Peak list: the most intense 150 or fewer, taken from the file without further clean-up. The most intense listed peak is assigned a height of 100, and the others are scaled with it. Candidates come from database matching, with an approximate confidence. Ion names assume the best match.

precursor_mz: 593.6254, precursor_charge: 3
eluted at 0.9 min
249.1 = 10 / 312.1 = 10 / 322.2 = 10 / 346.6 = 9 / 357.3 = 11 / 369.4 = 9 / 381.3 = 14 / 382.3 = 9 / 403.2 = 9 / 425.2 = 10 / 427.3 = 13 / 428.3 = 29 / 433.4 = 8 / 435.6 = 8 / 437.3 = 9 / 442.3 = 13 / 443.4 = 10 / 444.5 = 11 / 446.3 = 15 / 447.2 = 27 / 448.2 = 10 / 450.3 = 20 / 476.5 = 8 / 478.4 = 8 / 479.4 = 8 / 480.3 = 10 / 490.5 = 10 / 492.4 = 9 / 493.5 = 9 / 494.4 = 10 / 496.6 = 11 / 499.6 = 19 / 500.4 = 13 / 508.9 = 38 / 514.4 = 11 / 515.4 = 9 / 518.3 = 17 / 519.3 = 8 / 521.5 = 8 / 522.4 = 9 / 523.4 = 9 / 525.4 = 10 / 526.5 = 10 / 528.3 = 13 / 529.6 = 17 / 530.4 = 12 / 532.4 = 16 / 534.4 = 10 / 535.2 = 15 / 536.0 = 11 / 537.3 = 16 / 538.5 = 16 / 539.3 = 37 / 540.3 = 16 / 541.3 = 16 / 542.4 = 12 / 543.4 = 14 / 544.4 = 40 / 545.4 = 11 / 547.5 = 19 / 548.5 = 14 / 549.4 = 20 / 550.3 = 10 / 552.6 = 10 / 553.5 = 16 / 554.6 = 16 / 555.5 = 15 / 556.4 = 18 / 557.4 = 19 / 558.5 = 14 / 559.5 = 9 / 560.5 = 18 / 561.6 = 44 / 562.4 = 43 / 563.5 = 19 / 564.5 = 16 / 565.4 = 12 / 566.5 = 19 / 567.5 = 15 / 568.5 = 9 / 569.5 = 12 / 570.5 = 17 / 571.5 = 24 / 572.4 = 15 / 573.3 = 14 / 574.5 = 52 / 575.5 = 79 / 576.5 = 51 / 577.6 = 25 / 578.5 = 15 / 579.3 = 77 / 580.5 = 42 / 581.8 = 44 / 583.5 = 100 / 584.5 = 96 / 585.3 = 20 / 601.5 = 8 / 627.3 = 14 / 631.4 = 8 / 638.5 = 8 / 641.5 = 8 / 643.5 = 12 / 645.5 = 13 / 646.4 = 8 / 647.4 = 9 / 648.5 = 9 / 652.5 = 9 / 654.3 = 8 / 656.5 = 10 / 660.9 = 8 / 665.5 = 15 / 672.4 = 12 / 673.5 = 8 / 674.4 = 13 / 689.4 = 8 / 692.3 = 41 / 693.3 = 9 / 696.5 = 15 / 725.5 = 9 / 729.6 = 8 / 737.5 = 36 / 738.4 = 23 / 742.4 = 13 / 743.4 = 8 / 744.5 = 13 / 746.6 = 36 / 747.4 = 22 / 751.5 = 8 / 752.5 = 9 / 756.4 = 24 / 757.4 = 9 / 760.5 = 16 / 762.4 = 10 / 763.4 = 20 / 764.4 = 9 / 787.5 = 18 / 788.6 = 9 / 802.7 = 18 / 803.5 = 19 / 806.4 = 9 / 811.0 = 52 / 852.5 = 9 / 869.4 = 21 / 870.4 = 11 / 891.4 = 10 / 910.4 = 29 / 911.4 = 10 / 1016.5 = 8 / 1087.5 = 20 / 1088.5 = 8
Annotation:
- 322.2: y2 +M[+15.9949]R
- 450.3: y3 +Q
- 579.3: y4 +E
- 692.3: y5 +I
- 763.4: y6 +A
- 891.4: y7 +Q
- 553.5: y9++ +IT
- 696.5: y12++ +TAN
- 746.6: y13++ +T
- 811.0: y15++ +GA
- 787.5: b9
- 1016.5: b11 +TQ
- 508.9: b11++
- 1087.5: b12 +A
- 544.4: b12++
- 665.5: b14++ +IE
- 729.6: b15++ +Q
- 693.3: y5 iso1
- 764.4: y6 iso1
- 788.6: b9 iso1
Top candidate: SAGATTANITQAIEQM[+15.9949]R - very strong
Molecular formula: C71H123N23O28S | Calculated monoisotopic mass: 1777.8629 Da | Intensity explained: 18% | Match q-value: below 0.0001 | Precursor neutral mass: 1777.854 Da | Residues the ladder does not order: S1-A2, G3-A4, T6-N8, M16-R17

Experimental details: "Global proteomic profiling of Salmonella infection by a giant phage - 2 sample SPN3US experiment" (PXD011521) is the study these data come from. Protease: trypsin. Acquisition instrument: LTQ Orbitrap Velos. Low-resolution MS/MS; allow 0.5 m/z on fragment masses.